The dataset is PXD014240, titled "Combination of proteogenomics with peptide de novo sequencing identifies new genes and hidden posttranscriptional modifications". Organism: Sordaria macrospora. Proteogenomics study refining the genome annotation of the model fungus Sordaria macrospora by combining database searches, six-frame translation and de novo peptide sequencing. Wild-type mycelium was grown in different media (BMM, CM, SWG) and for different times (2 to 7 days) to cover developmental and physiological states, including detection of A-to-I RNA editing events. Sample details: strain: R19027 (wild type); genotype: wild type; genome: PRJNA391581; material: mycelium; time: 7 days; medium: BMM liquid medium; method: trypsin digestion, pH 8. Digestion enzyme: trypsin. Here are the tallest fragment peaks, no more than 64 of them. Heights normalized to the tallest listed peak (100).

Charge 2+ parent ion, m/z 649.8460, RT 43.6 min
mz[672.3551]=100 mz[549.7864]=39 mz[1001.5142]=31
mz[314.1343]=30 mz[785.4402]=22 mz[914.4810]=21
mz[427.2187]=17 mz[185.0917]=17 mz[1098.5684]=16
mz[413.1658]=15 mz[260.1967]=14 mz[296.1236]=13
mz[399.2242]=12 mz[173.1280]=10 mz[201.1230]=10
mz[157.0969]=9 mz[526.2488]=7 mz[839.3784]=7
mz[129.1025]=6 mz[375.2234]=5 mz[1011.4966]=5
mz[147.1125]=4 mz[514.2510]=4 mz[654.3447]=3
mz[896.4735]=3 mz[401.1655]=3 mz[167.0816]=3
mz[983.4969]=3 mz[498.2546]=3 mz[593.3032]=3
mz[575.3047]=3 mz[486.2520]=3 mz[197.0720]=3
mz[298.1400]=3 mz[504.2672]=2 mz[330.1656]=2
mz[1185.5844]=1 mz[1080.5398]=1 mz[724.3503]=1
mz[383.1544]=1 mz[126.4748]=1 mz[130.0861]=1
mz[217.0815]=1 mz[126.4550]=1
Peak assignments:
| m/z | ion |
|---|---|
| 129.1025 | y1-H2O |
| 130.0861 | y1-NH3 |
| 147.1125 | y1 |
| 157.0969 | internal-SP-CO |
| 167.0816 | internal-SP-H2O |
| 173.1280 | a2 |
| 185.0917 | internal-SP |
| 201.1230 | b2 |
| 217.0815 | internal-SE |
| 260.1967 | y2 |
| 296.1236 | internal-PSE-H2O |
| 298.1400 | internal-PAE |
| 314.1343 | internal-PSE |
| 330.1656 | internal-SEI |
| 375.2234 | y3 |
| 401.1655 | internal-SPSE |
| 413.1658 | internal-PAED |
| 427.2187 | internal-PSEI |
| 486.2520 | y4-H2O |
| 504.2672 | y4 |
| 514.2510 | b5 |
| 526.2488 | internal-PAEDL |
| 549.7864 | y10^2 |
| 575.3047 | y5 |
| 593.3032 | y11^2 |
| 654.3447 | y6-H2O |
| 672.3551 | y6 |
| 785.4402 | y7 |
| 896.4735 | y8-H2O |
| 914.4810 | y8 |
| 983.4969 | y9-H2O |
| 1001.5142 | y9 |
| 1098.5684 | y10 |
Match: ISPSEIPAEDLK, 0.99
PTMs: none
Calculated monoisotopic mass: 1297.6765 Da
Share of listed intensity explained: 92%
Backbone bonds with an ion: 11 of 11
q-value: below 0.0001
Protein: Threonine synthase (SMACR_08873, A0A8S8ZFR0)
Location: 83-94
Protein's organism: Sordaria macrospora
Neutral mass: 1297.677 Da
Cleavage: one end was not made by the enzyme